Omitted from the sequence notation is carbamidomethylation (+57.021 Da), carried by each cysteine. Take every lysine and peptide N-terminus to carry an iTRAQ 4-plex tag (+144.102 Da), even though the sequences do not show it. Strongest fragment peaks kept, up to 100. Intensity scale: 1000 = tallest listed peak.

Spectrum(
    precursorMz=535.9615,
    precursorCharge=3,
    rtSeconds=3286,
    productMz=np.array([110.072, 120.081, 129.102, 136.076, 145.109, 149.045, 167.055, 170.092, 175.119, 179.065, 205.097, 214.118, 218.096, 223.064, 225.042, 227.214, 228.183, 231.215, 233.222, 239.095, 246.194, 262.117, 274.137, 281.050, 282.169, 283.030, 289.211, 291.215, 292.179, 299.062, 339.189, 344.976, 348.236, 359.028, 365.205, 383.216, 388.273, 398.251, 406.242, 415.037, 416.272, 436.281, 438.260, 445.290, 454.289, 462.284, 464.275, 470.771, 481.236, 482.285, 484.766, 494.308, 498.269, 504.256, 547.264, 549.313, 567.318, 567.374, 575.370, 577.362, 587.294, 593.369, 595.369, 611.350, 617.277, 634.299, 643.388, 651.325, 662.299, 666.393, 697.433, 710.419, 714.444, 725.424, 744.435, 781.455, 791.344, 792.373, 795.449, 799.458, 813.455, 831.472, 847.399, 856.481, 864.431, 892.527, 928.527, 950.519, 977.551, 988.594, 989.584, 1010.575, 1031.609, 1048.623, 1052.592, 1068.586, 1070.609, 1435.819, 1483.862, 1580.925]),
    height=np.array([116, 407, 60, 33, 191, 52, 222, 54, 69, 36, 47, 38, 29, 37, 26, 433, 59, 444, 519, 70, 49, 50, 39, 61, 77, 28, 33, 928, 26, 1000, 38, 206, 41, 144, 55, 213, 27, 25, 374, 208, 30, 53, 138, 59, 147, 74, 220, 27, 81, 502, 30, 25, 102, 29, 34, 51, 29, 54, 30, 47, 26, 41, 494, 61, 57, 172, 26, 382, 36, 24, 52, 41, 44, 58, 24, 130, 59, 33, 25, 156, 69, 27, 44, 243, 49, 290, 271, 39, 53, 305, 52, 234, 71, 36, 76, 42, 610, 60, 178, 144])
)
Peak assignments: immonium H (110.072), immonium F (120.081), whole tag (145.109), int(GGV) (214.118), int(FGG) (262.117), b1 (282.169), y1 (291.215), b2-H2O (365.205), b2 (383.216), y2 (406.242), a3 (454.289), b3-H2O (464.275), b3 (482.285), a4 (567.374), b4-H2O (577.362), b4 (595.369), y4-NH3 (634.299), y4 (651.325), b6-H2O (781.455), b6 (799.458), b7 (856.481), y7 (864.431)
Rank 1: HTVLFGGVNMDK - confident, 99%
Elemental formula: C66[13C]6H116N18[15N]2O19S | Explained intensity: 38% | Cleavages seen: 10 of 11 | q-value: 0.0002 | Measured neutral mass: 1604.863 Da | Residues whose order the peaks leave open: N9-M10

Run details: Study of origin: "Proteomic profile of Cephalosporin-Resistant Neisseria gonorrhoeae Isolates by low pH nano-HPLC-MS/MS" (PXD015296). The biological source of the sample is Neisseria gonorrhoeae. Experimental condition: material: cells; medium: GC agar; time: 20 h growth; extract: whole-cell lysate, tryptic peptides; itraq channels: reference strain ATCC 49226 (114) and three cephalosporin-resistant clinical isolates (115, 116, 117). The proteins were cleaved with trypsin. Acquisition was done on Q Exactive.